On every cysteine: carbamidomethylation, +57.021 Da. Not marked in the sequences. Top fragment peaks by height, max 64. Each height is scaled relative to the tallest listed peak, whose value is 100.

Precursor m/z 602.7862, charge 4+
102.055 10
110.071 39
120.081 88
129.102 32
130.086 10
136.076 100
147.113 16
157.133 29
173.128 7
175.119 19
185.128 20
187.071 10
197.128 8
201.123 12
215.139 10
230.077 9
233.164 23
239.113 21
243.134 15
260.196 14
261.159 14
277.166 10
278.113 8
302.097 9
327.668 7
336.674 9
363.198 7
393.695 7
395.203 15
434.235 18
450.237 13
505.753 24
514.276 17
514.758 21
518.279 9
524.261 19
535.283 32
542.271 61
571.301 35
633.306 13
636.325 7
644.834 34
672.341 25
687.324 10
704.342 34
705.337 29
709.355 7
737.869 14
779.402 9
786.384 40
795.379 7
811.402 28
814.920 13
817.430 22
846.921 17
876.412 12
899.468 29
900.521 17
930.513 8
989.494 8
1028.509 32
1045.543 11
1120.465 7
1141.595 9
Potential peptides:
1. HTVGFYNDGEFLELNHTATSR - 0.50
2. HTVGFYNDGEFIELNHTATSR - 0.50
The sequence fits with Ile and with Leu.
Peak annotations (first sequence):
* 102.055 = E immonium
* 110.071 = H immonium
* 120.081 = F immonium
* 136.076 = Y immonium
* 173.128 = TV-CO internal
* 175.119 = y1+
* 187.071 = GE internal
* 201.123 = TV internal
* 215.139 = LE-CO internal
* 230.077 = ND internal
* 233.164 = FL-CO internal
* 239.113 = b2+
* 243.134 = LE internal
* 261.159 = FL internal
* 278.113 = YN internal
* 302.097 = DGE internal
* 327.668 = y6-H2O++
* 336.674 = y6++
* 363.198 = y3+
* 393.695 = y7++
* 395.203 = b4+
* 434.235 = y4+
* 450.237 = y8++
* 505.753 = y9-H2O++
* 514.276 = a5+
* 514.758 = y9++
* 524.261 = b5-H2O+
* 535.283 = y5+
* 542.271 = b5+
* 571.301 = y10++
* 636.325 = y11-NH3++
* 644.834 = y11++
* 672.341 = y6+
* 687.324 = b6-H2O+
* 705.337 = b6+
* 709.355 = y12++
* 737.869 = y13++
* 786.384 = y7+
* 795.379 = y14++
* 899.468 = y8+
* 1028.509 = y9+
* 1120.465 = b10+
* 1141.595 = y10+

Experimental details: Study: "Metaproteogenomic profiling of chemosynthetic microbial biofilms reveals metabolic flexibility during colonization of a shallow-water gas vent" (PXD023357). Proteins were subjected to digestion with trypsin.